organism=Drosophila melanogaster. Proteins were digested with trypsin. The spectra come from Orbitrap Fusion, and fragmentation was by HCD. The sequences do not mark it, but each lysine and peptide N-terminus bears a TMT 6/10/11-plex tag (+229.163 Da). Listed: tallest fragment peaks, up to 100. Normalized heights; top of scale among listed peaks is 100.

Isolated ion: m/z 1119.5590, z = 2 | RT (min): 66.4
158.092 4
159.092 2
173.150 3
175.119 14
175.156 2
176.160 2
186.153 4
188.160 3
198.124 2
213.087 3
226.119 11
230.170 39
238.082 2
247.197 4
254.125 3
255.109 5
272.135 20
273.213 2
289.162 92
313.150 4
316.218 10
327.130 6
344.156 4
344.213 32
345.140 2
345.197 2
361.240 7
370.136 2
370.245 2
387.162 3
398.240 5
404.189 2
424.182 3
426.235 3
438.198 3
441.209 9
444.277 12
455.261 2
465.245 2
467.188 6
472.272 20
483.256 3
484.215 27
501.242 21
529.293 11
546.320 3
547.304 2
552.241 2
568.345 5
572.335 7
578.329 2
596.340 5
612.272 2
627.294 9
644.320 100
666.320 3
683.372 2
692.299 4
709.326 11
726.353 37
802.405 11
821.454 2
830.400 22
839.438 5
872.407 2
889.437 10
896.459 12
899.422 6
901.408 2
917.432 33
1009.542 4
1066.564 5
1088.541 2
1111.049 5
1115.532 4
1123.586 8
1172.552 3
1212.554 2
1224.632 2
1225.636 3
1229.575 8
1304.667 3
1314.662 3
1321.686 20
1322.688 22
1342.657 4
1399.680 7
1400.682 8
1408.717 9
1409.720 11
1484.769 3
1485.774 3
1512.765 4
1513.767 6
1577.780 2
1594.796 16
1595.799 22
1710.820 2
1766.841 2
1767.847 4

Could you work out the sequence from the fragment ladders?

For precursor m/z 1119.5590 and charge 2+: neutral mass 2237.103 Da.

y ions read from the C-terminal end; the starting point is water plus a proton (19.018):
y1 175.119: +156.101 = R
y2 289.162: +114.043 = N
y3 404.189: +115.027 = D
y4 501.242: +97.053 = P
y6 726.353: +225.111 = a gap that fits P + Q (order open)
y7 839.438: +113.085 = L/I
y8 896.459: +57.021 = G
y9 1009.542: +113.083 = L/I
y10 1066.564: +57.022 = G
y11 1123.586: +57.022 = G
y12 1224.632: +101.046 = T
y13 1321.686: +97.054 = P
y14 1408.717: +87.031 = S
y15 1594.796: +186.079 = W
y17 1766.841: +172.045 = a gap that fits D + G (order open)
Spacing between the final y ion and MH+: 471.27 = a gap that fits E + L/I, or N + Q, after taking off the terminal +229.16 (order open)

b ions, from the N-terminus, starting at a proton (1.007):
b1 344.213: +343.206 = N with the terminal +229.16
b2 472.272: +128.059 = Q
b3 529.293: +57.021 = G
b4 644.320: +115.027 = D
b5 830.400: +186.080 = W
b6 917.432: +87.032 = S
b8 1115.532: +198.100 = a gap that fits P + T (order open)
b9 1172.552: +57.020 = G
b10 1229.575: +57.023 = G
b11 1342.657: +113.082 = L/I
b12 1399.680: +57.023 = G
b13 1512.765: +113.085 = L/I

Result: NQGDWSPTGGLGL[225.111 Da]PDNR, incomplete where a mass is shown. Leu and Ile weigh the same, so both are written L.

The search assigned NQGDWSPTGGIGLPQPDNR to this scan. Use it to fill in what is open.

PQ weighs 225.111, for the gap of 225.111.
Calculated mass 2237.103 Da; observed 2237.103 Da.

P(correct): 0.99
Interpreted peaks: {"y1": 175.12, "y2": 289.16, "y3": 404.19, "y4": 501.24, "y6": 726.35, "y7": 839.44, "y8": 896.46, "y9": 1009.54, "y10": 1066.56, "y11": 1123.59, "y12": 1224.63, "y13": 1321.69, "y14": 1408.72, "y15": 1594.80, "y17": 1766.84, "b1": 344.21, "b2": 472.27, "b3": 529.29, "b4": 644.32, "b5": 830.40, "b6": 917.43, "b8": 1115.53, "b9": 1172.55, "b10": 1229.58, "b11": 1342.66, "b12": 1399.68, "b13": 1512.77, "y1-17": 158.09, "y2-17": 272.14, "y3-17": 387.16, "y4-17": 484.22, "y5-17": 612.27, "y6-17": 709.33, "y13-17": 1304.67, "y15-17": 1577.78, "b4-17": 627.29, "b6-18": 899.42, "b10-17": 1212.55, "a1": 316.22, "a2": 444.28, "a5": 802.41, "a6": 889.44, "a11": 1314.66, "a13": 1484.77, "precursor-17^2": 1111.05, "internal-PQ-28": 198.12, "internal-PD": 213.09, "internal-PQ": 226.12, "internal-PTGG": 313.15, "internal-PDN": 327.13, "internal-PTGGI": 426.24, "internal-PQPD": 438.20, "internal-PTGGIG": 483.26, "internal-PQPDN": 552.24, "Imm-W": 159.09, "tag ion": 230.17, "y12 iso1": 1225.64, "y13 iso1": 1322.69, "b12 iso1": 1400.68, "y14 iso1": 1409.72, "a13 iso1": 1485.77, "b13 iso1": 1513.77, "y15 iso1": 1595.80, "y17 iso1": 1767.85}